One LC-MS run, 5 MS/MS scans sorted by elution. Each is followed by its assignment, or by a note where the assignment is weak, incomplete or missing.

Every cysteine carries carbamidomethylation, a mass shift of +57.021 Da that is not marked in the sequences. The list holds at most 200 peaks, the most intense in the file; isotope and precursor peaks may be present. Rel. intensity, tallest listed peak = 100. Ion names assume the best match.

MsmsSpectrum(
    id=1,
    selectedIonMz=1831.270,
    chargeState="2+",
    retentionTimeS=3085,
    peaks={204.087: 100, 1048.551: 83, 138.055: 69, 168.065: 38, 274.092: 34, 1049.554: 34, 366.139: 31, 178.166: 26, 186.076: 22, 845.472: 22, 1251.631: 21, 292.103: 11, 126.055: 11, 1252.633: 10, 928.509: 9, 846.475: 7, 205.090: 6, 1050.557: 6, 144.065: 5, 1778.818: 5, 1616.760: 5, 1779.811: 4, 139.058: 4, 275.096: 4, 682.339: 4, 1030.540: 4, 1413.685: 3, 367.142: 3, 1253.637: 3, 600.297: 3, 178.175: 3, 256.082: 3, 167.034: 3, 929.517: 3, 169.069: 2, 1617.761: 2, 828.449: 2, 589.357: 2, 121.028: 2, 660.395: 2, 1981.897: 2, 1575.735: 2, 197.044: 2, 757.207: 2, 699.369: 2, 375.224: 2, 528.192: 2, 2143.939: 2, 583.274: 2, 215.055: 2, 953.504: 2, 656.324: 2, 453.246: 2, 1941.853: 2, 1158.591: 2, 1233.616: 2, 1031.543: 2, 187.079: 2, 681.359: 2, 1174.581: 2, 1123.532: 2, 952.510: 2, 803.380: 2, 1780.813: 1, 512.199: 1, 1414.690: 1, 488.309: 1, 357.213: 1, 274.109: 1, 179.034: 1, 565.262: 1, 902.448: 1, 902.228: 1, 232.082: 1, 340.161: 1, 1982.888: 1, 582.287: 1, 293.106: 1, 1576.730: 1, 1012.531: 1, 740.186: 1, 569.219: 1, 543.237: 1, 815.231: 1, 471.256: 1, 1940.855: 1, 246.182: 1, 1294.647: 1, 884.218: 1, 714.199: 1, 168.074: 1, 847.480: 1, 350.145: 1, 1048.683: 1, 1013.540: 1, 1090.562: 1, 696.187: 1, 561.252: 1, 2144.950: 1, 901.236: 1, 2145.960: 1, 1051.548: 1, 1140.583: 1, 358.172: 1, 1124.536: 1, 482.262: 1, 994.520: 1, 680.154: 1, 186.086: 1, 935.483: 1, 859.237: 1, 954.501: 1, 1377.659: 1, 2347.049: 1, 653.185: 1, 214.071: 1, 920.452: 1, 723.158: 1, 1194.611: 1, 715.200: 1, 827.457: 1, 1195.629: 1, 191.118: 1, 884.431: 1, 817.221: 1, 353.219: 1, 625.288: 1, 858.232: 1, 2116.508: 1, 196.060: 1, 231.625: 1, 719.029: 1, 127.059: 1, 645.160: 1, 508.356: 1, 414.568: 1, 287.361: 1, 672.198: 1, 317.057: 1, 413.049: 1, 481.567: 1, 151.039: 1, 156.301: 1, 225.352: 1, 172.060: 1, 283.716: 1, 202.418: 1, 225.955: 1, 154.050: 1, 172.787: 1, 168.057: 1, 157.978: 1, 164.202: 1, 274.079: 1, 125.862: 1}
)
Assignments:
* 246.18 = y2
* 375.22 = y3
* 488.31 = y4
* 589.36 = y5
* 660.40 = y6
* 471.26 = b5
* 600.30 = b6
* 699.37 = b7
* 357.21 = y3-H2O
* 340.16 = b4-H2O
* 453.25 = b5-H2O
* 582.29 = b6-H2O
* 583.27 = b6-NH3
* 681.36 = b7-H2O
* 682.34 = b7-NH3
* 138.06 = ox HexNAc fragment
* 144.07 = ox HexNAc fragment
* 168.07 = ox HexNAc-2H2O
* 186.08 = ox HexNAc-H2O
* 204.09 = ox HexNAc
* 274.09 = ox NeuAc-H2O
* 292.10 = ox NeuAc
* 366.14 = ox HexHexNAc
* 512.20 = ox HexHexNAcFuc
* 528.19 = ox Hex2HexNAc
* 845.47 = Y0
* 1048.55 = Y1
* 1251.63 = Y2
* 1413.69 = Y3
* 1575.74 = Y4
* 186.09 = NA internal
* 139.06 = ox HexNAc fragment M+1
* 169.07 = ox HexNAc-2H2O M+1
* 187.08 = ox HexNAc-H2O M+1
* 205.09 = ox HexNAc M+1
* 275.10 = ox NeuAc-H2O M+1
* 293.11 = ox NeuAc M+1
* 367.14 = ox HexHexNAc M+1
* 846.48 = Y0 M+1
* 847.48 = Y0 M+2
* 1049.55 = Y1 M+1
* 1050.56 = Y1 M+2
* 1252.63 = Y2 M+1
* 1253.64 = Y2 M+2
* 1414.69 = Y3 M+1
* 1576.73 = Y4 M+1
Best candidate: ANATIEVK carrying about 2815 Da of N-glycan of unsettled composition, taking the precursor as the M+1 isotope peak
Estimated confidence: fairly confident

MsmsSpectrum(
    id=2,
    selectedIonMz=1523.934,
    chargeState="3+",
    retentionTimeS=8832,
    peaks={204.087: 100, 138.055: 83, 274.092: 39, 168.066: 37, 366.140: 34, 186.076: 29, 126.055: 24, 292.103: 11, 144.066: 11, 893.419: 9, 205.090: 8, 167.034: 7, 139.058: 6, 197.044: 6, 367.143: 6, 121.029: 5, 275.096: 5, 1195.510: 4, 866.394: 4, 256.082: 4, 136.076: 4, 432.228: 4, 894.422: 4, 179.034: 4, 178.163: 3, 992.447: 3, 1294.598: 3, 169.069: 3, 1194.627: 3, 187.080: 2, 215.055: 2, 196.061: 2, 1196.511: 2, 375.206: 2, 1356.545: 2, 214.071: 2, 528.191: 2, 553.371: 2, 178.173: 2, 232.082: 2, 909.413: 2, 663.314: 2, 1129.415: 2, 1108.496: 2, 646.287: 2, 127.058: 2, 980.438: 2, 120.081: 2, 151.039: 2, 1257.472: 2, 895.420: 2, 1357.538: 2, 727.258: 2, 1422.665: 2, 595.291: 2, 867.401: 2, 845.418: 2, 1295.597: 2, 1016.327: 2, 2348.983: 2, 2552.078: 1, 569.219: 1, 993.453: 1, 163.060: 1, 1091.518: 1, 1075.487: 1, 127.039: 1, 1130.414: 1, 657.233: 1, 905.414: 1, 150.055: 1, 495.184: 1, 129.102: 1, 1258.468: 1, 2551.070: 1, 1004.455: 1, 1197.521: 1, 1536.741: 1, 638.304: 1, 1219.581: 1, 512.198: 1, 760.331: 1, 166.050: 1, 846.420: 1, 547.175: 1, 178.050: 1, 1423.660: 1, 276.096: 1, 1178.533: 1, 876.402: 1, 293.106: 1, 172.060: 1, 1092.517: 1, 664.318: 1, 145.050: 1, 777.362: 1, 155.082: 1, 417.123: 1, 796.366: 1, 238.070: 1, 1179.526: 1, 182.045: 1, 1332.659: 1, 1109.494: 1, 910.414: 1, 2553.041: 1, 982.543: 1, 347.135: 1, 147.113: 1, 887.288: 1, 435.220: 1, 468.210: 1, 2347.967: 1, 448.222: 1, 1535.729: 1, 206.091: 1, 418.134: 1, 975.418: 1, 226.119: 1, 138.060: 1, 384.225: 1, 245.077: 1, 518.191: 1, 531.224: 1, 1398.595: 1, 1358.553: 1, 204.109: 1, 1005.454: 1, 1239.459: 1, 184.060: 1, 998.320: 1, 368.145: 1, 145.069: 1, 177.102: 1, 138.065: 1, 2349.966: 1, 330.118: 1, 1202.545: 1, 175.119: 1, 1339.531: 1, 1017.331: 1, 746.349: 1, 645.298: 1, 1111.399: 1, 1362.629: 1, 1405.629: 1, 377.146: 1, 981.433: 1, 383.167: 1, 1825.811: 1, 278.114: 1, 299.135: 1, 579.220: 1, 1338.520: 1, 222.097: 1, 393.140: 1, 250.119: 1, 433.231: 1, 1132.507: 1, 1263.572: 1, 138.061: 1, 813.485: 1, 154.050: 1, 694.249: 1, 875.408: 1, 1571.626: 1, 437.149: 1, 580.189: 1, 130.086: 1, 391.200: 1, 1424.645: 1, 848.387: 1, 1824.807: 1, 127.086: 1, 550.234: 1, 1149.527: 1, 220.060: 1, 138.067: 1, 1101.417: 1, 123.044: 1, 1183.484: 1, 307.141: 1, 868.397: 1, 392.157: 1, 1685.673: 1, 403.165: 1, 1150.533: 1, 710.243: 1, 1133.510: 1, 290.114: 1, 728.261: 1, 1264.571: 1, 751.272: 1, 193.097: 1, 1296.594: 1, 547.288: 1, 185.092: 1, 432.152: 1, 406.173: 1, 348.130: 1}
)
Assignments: none made
Best candidate: no peptide assigned

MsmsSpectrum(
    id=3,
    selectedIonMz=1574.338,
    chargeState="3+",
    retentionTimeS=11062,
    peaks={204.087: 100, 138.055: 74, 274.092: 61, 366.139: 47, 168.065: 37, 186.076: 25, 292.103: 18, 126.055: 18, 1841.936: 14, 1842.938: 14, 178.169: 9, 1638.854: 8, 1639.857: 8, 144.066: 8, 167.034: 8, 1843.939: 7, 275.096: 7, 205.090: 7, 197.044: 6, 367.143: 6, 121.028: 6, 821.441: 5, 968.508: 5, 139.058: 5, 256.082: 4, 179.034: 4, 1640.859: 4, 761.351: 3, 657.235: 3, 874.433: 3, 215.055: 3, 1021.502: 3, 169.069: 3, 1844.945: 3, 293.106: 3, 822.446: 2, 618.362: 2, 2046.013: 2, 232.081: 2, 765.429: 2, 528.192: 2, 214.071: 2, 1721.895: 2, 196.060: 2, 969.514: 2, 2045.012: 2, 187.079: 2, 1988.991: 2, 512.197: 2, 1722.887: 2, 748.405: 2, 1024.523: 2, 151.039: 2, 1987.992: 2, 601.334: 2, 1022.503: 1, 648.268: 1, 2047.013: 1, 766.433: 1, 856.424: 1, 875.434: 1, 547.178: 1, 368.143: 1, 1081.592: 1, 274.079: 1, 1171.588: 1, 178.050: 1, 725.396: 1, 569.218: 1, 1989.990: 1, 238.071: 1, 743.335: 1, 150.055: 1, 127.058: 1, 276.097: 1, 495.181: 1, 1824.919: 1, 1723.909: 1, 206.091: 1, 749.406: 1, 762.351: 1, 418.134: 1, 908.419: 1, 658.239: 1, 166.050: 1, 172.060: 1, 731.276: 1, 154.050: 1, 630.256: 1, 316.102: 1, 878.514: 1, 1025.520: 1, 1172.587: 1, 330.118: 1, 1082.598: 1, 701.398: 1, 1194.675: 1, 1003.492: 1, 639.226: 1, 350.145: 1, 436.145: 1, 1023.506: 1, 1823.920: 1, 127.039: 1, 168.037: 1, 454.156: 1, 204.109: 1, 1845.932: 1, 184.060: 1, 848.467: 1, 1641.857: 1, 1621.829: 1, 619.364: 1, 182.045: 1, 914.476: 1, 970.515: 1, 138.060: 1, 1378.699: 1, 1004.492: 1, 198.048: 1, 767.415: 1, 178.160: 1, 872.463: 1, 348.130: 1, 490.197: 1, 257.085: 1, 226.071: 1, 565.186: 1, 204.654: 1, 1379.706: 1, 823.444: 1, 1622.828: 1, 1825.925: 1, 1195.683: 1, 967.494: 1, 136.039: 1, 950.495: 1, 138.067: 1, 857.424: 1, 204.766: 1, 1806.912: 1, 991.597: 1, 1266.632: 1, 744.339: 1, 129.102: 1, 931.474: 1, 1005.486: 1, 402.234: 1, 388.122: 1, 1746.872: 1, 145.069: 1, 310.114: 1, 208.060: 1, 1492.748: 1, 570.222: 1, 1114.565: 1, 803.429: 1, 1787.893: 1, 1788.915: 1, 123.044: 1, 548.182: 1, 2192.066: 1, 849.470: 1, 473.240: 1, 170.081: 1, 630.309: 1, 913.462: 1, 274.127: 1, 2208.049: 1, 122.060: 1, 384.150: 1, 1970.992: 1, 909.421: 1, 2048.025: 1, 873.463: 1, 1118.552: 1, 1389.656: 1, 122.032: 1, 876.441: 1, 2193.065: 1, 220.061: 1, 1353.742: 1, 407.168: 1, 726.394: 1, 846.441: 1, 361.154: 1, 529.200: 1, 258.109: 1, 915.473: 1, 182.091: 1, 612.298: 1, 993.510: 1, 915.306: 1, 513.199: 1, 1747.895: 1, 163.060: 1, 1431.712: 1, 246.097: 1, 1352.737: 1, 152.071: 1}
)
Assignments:
* 618.36 = y5
* 765.43 = y6
* 648.27 = b6
* 761.35 = b7
* 874.43 = b8
* 1021.50 = b9
* 129.10 = y1-H2O
* 601.33 = y5-NH3
* 748.41 = y6-NH3
* 743.34 = b7-H2O
* 856.42 = b8-H2O
* 846.44 = a8
* 993.51 = a9
* 138.06 = ox HexNAc fragment
* 144.07 = ox HexNAc fragment
* 168.07 = ox HexNAc-2H2O
* 186.08 = ox HexNAc-H2O
* 204.09 = ox HexNAc
* 274.09 = ox NeuAc-H2O
* 292.10 = ox NeuAc
* 366.14 = ox HexHexNAc
* 512.20 = ox HexHexNAcFuc
* 528.19 = ox Hex2HexNAc
* 657.24 = ox HexHexNAcNeuAc
* 1638.85 = Y0
* 1841.94 = Y1
* 1987.99 = Y1+Fuc
* 2045.01 = Y2
* 258.11 = QE internal
* 139.06 = ox HexNAc fragment M+1
* 145.07 = ox HexNAc fragment M+1
* 169.07 = ox HexNAc-2H2O M+1
* 187.08 = ox HexNAc-H2O M+1
* 275.10 = ox NeuAc-H2O M+1
* 276.10 = ox NeuAc-H2O M+2
* 293.11 = ox NeuAc M+1
* 367.14 = ox HexHexNAc M+1
* 368.14 = ox HexHexNAc M+2
* 513.20 = ox HexHexNAcFuc M+1
* 529.20 = ox Hex2HexNAc M+1
* 619.36 = y5 M+1
* 658.24 = ox HexHexNAcNeuAc M+1
* 744.34 = b7-H2O M+1
* 749.41 = y6-NH3 M+1
* 762.35 = b7 M+1
* 766.43 = y6 M+1
* 857.42 = b8-H2O M+1
* 875.43 = b8 M+1
* 876.44 = b8 M+2
* 1022.50 = b9 M+1
* 1023.51 = b9 M+2
* 1639.86 = Y0 M+1
* 1640.86 = Y0 M+2
* 1641.86 = Y0 M+3
* 1842.94 = Y1 M+1
* 1843.94 = Y1 M+2
* 1844.95 = Y1 M+3
* 1988.99 = Y1+Fuc M+1
* 1989.99 = Y1+Fuc M+2
* 2046.01 = Y2 M+1
* 2047.01 = Y2 M+2
* 2048.03 = Y2 M+3
Best candidate: MTQESALIFPFLNK with an N-glycan of about 3082 Da, composition not settled
Estimated confidence: fairly confident

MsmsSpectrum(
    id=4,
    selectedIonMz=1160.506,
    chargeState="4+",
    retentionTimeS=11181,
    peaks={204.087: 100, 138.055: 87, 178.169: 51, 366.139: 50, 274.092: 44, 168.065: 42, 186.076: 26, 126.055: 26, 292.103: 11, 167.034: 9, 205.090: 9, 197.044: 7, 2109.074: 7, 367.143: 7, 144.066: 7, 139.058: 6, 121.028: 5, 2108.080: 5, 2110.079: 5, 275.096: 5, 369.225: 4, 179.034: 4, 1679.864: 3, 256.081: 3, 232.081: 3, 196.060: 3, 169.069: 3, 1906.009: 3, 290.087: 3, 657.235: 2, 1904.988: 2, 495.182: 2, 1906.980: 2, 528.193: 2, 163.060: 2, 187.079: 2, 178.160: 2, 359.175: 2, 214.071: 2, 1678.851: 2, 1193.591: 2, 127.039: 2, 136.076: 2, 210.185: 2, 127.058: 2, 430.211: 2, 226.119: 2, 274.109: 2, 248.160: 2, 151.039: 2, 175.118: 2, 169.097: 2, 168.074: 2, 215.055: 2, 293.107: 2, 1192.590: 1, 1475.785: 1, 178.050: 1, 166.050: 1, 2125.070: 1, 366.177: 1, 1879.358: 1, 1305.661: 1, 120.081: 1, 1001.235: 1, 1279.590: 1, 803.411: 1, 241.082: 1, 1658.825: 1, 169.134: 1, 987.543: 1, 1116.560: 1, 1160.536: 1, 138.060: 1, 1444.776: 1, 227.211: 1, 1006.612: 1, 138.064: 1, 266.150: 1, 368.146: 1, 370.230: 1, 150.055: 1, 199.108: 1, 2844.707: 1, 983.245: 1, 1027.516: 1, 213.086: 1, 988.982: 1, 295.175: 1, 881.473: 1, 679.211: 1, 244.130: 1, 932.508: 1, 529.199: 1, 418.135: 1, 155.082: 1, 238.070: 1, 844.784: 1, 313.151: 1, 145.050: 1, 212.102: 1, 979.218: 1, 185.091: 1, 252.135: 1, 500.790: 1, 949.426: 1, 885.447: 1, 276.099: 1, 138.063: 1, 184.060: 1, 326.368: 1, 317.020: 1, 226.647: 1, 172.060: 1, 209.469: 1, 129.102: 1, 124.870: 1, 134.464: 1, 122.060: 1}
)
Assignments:
* 248.16 = y2
* 1475.79 = y12
* 359.18 = b3
* 430.21 = b4
* 803.41 = b7
* 987.54 = b9
* 1116.56 = b10
* 129.10 = y1-H2O
* 138.06 = ox HexNAc fragment
* 144.07 = ox HexNAc fragment
* 168.07 = ox HexNAc-2H2O
* 186.08 = ox HexNAc-H2O
* 204.09 = ox HexNAc
* 274.09 = ox NeuAc-H2O
* 292.10 = ox NeuAc
* 366.14 = ox HexHexNAc
* 528.19 = ox Hex2HexNAc
* 657.24 = ox HexHexNAcNeuAc
* 1904.99 = Y0
* 2108.08 = Y1
* 169.10 = AP internal
* 136.08 = imm. Y
* 169.07 = ox HexNAc-2H2O M+1
* 187.08 = ox HexNAc-H2O M+1
* 205.09 = ox HexNAc M+1
* 275.10 = ox NeuAc-H2O M+1
* 276.10 = ox NeuAc-H2O M+2
* 293.11 = ox NeuAc M+1
* 367.14 = ox HexHexNAc M+1
* 368.15 = ox HexHexNAc M+2
* 529.20 = ox Hex2HexNAc M+1
* 2109.07 = Y1 M+1
* 2110.08 = Y1 M+2
Best candidate: LMNAPLYLAEWQNITK carrying about 2733 Da of N-glycan of unsettled composition, taking the precursor as the M+1 isotope peak
Estimated confidence: fairly confident

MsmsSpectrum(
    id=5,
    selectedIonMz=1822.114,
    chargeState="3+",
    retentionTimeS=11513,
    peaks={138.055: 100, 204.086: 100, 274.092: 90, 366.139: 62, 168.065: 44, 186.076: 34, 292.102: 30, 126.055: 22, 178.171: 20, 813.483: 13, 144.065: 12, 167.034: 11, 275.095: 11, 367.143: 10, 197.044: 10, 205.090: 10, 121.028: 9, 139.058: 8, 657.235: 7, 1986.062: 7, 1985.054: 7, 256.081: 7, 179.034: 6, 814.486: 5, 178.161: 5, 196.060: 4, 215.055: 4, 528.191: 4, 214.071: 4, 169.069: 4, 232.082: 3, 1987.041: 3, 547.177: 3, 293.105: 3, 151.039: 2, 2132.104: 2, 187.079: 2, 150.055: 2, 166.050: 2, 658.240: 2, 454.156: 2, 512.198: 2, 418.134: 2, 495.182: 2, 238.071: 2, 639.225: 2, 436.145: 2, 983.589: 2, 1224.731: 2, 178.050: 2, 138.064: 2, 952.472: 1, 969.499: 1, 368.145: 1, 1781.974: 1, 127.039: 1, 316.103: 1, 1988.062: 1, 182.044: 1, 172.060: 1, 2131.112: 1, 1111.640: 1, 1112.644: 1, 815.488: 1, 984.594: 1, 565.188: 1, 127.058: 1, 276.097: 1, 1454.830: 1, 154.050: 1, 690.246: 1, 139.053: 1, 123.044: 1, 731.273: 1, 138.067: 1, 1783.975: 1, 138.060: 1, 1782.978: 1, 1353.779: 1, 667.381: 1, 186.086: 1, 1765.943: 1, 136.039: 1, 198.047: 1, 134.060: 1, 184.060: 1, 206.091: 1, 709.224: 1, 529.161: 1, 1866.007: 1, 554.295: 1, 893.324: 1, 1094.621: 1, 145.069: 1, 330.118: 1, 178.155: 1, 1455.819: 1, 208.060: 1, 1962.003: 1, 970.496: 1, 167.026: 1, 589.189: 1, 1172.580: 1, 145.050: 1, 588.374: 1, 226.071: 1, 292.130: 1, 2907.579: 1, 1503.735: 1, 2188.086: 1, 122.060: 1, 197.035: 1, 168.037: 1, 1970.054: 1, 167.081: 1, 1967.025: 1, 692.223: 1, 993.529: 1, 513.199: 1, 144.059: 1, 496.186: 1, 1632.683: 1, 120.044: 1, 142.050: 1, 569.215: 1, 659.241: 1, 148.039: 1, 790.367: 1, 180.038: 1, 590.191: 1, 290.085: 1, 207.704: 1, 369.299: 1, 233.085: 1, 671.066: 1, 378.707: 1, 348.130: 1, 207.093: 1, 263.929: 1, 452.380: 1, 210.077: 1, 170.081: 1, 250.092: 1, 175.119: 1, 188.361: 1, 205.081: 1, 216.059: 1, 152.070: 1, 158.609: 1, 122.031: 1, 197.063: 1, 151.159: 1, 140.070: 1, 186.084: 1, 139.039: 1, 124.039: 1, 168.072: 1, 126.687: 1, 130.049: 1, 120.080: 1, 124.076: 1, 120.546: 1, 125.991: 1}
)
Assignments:
* 813.48 = y9
* 983.59 = y11
* 1111.64 = y12
* 1224.73 = y13
* 1353.78 = y14
* 1454.83 = y15
* 969.50 = b9
* 952.47 = b9-NH3
* 138.06 = ox HexNAc fragment
* 144.07 = ox HexNAc fragment
* 168.07 = ox HexNAc-2H2O
* 186.08 = ox HexNAc-H2O
* 204.09 = ox HexNAc
* 274.09 = ox NeuAc-H2O
* 292.10 = ox NeuAc
* 366.14 = ox HexHexNAc
* 512.20 = ox HexHexNAcFuc
* 528.19 = ox Hex2HexNAc
* 657.24 = ox HexHexNAcNeuAc
* 1781.97 = Y0
* 1985.05 = Y1
* 2131.11 = Y1+Fuc
* 186.09 = QG internal
* 145.07 = ox HexNAc fragment M+1
* 169.07 = ox HexNAc-2H2O M+1
* 187.08 = ox HexNAc-H2O M+1
* 205.09 = ox HexNAc M+1
* 206.09 = ox HexNAc M+2
* 275.10 = ox NeuAc-H2O M+1
* 276.10 = ox NeuAc-H2O M+2
* 293.11 = ox NeuAc M+1
* 367.14 = ox HexHexNAc M+1
* 368.15 = ox HexHexNAc M+2
* 513.20 = ox HexHexNAcFuc M+1
* 658.24 = ox HexHexNAcNeuAc M+1
* 659.24 = ox HexHexNAcNeuAc M+2
* 814.49 = y9 M+1
* 815.49 = y9 M+2
* 970.50 = b9 M+1
* 984.59 = y11 M+1
* 1112.64 = y12 M+1
* 1782.98 = Y0 M+1
* 1783.98 = Y0 M+2
* 1986.06 = Y1 M+1
* 2132.10 = Y1+Fuc M+1
Best candidate: NNVTEIQGIPGAASGLIK plus an N-glycan near 3680 Da; its composition is open, taking the precursor as the M+2 isotope peak
Estimated confidence: fairly confident

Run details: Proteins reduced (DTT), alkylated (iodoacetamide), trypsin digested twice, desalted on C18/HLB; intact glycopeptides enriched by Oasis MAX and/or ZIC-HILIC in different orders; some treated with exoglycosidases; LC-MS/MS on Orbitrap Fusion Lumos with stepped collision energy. Sample details: organism: Mus musculus; material: brain; treatment: untreated; extract: C18 desalting, MAX then HILIC glycopeptide enrichment. Proteolysis: trypsin. The mass spectrometer used was Orbitrap Fusion Lumos, with HCD as the fragmentation method.